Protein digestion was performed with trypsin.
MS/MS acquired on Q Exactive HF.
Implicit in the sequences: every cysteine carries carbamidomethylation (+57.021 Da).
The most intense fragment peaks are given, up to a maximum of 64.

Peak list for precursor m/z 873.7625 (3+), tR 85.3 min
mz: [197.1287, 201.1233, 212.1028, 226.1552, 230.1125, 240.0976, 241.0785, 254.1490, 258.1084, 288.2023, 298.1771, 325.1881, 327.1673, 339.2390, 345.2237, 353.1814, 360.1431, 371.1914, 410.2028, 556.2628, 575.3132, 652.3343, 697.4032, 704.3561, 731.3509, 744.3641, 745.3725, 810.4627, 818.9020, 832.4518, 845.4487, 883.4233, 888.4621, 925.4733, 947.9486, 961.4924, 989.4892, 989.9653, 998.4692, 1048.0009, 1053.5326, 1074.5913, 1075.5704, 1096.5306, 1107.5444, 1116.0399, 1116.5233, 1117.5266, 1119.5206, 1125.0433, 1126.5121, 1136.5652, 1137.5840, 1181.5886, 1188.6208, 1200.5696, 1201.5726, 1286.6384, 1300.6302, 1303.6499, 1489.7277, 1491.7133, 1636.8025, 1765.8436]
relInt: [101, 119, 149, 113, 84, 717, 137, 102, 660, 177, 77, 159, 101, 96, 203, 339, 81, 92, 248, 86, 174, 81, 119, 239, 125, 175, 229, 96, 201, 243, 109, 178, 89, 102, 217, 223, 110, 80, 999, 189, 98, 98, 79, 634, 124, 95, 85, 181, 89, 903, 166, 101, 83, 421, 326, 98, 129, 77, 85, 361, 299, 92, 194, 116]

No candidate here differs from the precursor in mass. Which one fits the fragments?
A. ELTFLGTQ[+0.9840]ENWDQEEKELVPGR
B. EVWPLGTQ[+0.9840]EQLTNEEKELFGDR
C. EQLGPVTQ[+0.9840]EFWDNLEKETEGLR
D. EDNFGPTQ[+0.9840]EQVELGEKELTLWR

Option C, EQLGPVTQ[+0.9840]EFWDNLEKETEGLR. b and y ions that find a matching peak: 0 for A, 0 for B, 24 for C and 1 for D.

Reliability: secure
Peaks accounted for:
- PV internal, 197.1287
- VT internal, 201.1233
- a2, 230.1125
- b2-H2O, 240.0976
- b2-NH3, 241.0785
- GPV internal, 254.1490
- b2, 258.1084
- y2, 288.2023
- PVT internal, 298.1771
- y3, 345.2237
- b3-H2O, 353.1814
- TQ[+0.9840]E internal, 360.1431
- b3, 371.1914
- b4-H2O, 410.2028
- PVTQ[+0.9840]E internal, 556.2628
- y5, 575.3132
- y11 2+, 652.3343
- y6, 704.3561
- y12 2+, 745.3725
- y13 2+, 818.9020
- y7, 832.4518
- y14 2+, 883.4233
- y15 2+, 947.9486
- y8, 961.4924
- y16-NH3 2+, 989.9653
- y16 2+, 998.4692
- y17 2+, 1048.0009
- y9, 1074.5913
- y18 2+, 1096.5306
- y19-H2O 2+, 1116.0399
- y19-NH3 2+, 1116.5233
- y19 2+, 1125.0433
- y20 2+, 1181.5886
- y10, 1188.6208
- y11-NH3, 1286.6384
- y11, 1303.6499
- y12, 1489.7277
- y13, 1636.8025
- y14, 1765.8436